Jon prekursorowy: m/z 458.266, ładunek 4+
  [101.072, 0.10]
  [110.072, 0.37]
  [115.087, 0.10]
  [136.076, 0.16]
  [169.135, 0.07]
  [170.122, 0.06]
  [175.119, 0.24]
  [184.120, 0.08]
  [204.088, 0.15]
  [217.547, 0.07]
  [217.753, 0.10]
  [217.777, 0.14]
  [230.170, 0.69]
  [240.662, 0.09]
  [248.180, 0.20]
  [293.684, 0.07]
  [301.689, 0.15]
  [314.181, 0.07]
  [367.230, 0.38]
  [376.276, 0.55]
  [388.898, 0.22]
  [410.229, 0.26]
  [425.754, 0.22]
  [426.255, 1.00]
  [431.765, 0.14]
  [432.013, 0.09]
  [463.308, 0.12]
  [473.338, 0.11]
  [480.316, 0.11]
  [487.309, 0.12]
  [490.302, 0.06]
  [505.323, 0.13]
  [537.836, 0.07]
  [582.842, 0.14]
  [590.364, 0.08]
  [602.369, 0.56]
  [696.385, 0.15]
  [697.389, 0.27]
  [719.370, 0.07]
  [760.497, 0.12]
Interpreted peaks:
376.276  y_1
505.323  y_2
602.369  y_3
301.689  y_3++
537.836  y_5++
367.230  b_1
184.120  b_1++
480.316  b_2
240.662  b_2++
314.181  b_3++
410.229  b_6+++
487.309  y_2-H2O
719.370  b_8-NH3++
110.072  immonium H
230.170  cleaved tag
Peptide: [TMT6plex]-HLM[Oxidation]EK[TMT6plex]DPEK[TMT6plex]
Estimated confidence: confident, 99%
Formula: C72[13C]12H139N16[15N]3O23S
Bonds covered: 7 of 8
From protein: Calcium/calmodulin-dependent protein kinase type 1 (Camk1, Q63450)
Residues: 255-263
Neutral mass: 1829.035 Da

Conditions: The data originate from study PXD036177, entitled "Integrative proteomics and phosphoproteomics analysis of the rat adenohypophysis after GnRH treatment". The sample under study is from Rattus norvegicus. Recorded for this sample: material: adenohypophysis; multiplexed conditions: negative control and GnRH (gonadorelin) treated. Proteins were subjected to digestion with trypsin. The peptide ions were fragmented by HCD; the mass spectrometer was Q Exactive HF.